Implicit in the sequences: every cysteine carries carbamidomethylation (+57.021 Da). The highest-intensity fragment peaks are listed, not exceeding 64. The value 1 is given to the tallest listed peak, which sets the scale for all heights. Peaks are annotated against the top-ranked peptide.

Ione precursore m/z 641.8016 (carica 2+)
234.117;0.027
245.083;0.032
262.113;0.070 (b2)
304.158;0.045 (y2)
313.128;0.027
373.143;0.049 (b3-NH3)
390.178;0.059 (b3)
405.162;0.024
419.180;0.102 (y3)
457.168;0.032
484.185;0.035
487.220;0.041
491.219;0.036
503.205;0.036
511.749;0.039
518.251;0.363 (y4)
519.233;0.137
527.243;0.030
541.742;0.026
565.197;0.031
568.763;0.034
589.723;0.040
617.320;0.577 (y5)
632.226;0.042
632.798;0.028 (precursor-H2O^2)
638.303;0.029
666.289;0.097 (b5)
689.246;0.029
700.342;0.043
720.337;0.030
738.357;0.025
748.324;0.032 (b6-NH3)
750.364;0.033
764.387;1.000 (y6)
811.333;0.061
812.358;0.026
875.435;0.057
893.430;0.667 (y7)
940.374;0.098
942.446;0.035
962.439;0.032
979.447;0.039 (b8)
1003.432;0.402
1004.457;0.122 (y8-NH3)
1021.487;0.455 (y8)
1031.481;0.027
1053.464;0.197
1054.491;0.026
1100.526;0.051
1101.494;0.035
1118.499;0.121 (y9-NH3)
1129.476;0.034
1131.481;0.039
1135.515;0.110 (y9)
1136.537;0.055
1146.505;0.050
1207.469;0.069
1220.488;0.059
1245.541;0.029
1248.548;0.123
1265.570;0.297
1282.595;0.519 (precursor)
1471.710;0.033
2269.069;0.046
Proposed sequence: FNQEFVVDER [confident]
Mods: none | Formula: C57H83N15O19 | Cleavages seen: 8 of 9 | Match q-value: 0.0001 | From protein: mitogen-activated protein kinase (PDIGIT_LOCUS15601, A0A9W4XS95) | Protein's organism: Periconia digitata | Order taken from the database: E9-R10

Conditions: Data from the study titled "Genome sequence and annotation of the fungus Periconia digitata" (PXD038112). Material from Periconia digitata was analysed. Experimental condition: strain: Y3 (CNCM I-4278); material: mycelium. Cleavage enzyme: trypsin. Instrument | timsTOF Pro.